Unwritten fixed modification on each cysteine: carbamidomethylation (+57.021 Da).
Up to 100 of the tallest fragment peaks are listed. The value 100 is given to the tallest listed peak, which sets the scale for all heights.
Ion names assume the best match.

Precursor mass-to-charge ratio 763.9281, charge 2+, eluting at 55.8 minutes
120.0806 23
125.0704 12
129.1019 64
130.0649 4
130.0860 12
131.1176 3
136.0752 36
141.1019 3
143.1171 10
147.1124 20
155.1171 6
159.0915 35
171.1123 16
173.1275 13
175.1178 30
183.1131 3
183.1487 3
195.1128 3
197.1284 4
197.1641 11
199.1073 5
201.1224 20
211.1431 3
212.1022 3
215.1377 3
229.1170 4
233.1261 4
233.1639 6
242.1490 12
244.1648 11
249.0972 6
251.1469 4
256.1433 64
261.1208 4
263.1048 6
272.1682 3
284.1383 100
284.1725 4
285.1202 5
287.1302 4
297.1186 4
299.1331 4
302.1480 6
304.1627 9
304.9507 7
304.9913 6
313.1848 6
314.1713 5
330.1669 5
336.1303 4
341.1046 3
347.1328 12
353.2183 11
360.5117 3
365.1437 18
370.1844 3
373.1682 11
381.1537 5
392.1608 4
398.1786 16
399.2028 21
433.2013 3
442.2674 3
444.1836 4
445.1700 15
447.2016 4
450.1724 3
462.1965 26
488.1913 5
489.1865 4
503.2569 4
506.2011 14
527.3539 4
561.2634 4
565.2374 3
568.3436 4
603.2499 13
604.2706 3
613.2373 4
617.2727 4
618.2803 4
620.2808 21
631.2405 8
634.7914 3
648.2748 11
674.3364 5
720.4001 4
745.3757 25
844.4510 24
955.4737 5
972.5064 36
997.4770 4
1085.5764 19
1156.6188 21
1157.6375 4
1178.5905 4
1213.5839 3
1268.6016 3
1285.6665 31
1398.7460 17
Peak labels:
m/z 175.1178: y1
m/z 287.1302: y2-NH3
m/z 304.1627: y2
m/z 313.1848: int ALQ
m/z 314.1713: int LEA
m/z 353.2183: b3-H2O
m/z 433.2013: y3
m/z 442.2674: b4
m/z 561.2634: y4
m/z 674.3364: y5
m/z 745.3757: y6
m/z 844.4510: y7
m/z 955.4737: y8-NH3
m/z 972.5064: y8
m/z 1085.5764: y9
m/z 1156.6188: y10
m/z 1285.6665: y11
m/z 1398.7460: y12
Putative peptide: KLEALQVALQEER, 0.99
PTMs: none
Formula: C66H115N19O22
Monoisotopic mass: 1525.8464 Da
Bonds covered: 12 of 12
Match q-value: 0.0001
From protein: Centrobin (Cntrob, Q8CB62)
Residues: 342-354
Species: Mus musculus

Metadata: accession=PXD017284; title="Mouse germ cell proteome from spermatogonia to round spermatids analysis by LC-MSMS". Sample from Mus musculus. The sample: material: male germ cells; fraction: fraction 2. Digestion: trypsin. For these measurements the instrument was Q Exactive HF and fragmentation was done by HCD.